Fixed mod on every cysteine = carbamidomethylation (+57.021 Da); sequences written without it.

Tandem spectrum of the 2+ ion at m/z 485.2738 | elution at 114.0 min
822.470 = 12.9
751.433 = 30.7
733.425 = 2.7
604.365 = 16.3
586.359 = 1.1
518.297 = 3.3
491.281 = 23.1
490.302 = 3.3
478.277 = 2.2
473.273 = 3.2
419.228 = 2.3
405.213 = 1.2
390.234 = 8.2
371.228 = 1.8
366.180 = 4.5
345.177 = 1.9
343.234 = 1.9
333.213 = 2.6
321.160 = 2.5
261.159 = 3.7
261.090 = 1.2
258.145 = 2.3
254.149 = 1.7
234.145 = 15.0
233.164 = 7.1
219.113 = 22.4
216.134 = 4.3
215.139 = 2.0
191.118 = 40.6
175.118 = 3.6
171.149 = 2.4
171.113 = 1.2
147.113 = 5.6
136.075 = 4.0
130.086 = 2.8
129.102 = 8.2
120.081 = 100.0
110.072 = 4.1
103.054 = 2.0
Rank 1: FAFLTGVSK
Confidence in the match: almost certain, 99%
PTMs: none; Monoisotopic mass: 968.5331 Da; Matched intensity: 90%; Residues whose order the peaks leave open: none
Peaks accounted for: Imm-F (120.081) | y1-H2O (129.102) | y1-NH3 (130.086) | y1 (147.113) | a2 (191.118) | int LT (215.139) | y2-H2O (216.134) | b2 (219.113) | int FL-CO (233.164) | y2 (234.145) | int TGV (258.145) | int FL (261.159) | y3 (333.213) | int TGVS (345.177) | b3 (366.180) | int LTGV (371.228) | y4 (390.234) | int FLTG (419.228) | y5-H2O (473.273) | y5 (491.281) | y6-H2O (586.359) | y6 (604.365) | y7-H2O (733.425) | y7 (751.433) | y8 (822.470)

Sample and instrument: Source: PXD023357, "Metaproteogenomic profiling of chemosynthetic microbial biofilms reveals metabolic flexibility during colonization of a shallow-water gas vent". Sample details: organism: microbial mat metagenome (Epsilon- and Gammaproteobacteria); material: filamentous microbial biofilm; setting: shallow-water marine gas vent, about 3 m depth; extract: total protein, Laemmli buffer and urea, in-gel trypsin digest; method: label-free nanoLC-MS/MS, C18, Q Exactive HF, data-dependent acquisition. The protease here was trypsin.